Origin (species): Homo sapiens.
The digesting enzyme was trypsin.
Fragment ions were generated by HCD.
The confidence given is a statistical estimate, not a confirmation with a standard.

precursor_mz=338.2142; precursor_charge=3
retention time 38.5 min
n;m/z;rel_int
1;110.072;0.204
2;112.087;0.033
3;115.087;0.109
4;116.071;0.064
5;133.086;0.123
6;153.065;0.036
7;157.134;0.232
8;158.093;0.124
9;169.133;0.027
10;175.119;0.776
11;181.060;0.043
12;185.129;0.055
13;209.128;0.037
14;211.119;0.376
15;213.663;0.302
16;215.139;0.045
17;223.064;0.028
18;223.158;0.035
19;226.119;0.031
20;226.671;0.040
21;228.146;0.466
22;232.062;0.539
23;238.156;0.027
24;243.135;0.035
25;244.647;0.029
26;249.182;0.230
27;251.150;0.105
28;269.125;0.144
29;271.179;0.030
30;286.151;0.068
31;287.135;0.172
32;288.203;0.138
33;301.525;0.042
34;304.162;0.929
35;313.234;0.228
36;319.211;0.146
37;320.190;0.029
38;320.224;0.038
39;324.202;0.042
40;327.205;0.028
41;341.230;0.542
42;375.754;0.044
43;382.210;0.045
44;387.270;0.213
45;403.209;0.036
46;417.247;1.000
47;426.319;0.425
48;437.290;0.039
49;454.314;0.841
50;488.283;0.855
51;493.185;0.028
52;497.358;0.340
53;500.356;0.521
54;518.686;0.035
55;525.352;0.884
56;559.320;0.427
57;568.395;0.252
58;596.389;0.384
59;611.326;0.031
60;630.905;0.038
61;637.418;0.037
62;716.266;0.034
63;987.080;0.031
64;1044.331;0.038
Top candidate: ARLLAALER, probability 99%
PTMs: none | Elemental formula: C44H81N15O12 | Cleavages seen: 7 of 8 | Precursor neutral mass: 1011.621 Da | Residues whose order the peaks leave open: A1-R2
Fragment assignments: y1 = 175.119; y2 = 304.162; y3 = 417.247; y3++ = 209.128; y4 = 488.283; y4++ = 244.647; y5 = 559.320; b2 = 228.146; b3 = 341.230; b4 = 454.314; b5 = 525.352; b6 = 596.389; y1-NH3 = 158.093; y2-H2O = 286.151; y2-NH3 = 287.135; b2-NH3 = 211.119; b3-NH3 = 324.202; b4-NH3 = 437.290; a3 = 313.234; a4 = 426.319; a5 = 497.358; a6 = 568.395; int. LA-CO = 157.134; int. LA = 185.129; int. LE-CO = 215.139; int. LE = 243.135; imm(R-NH3) = 112.087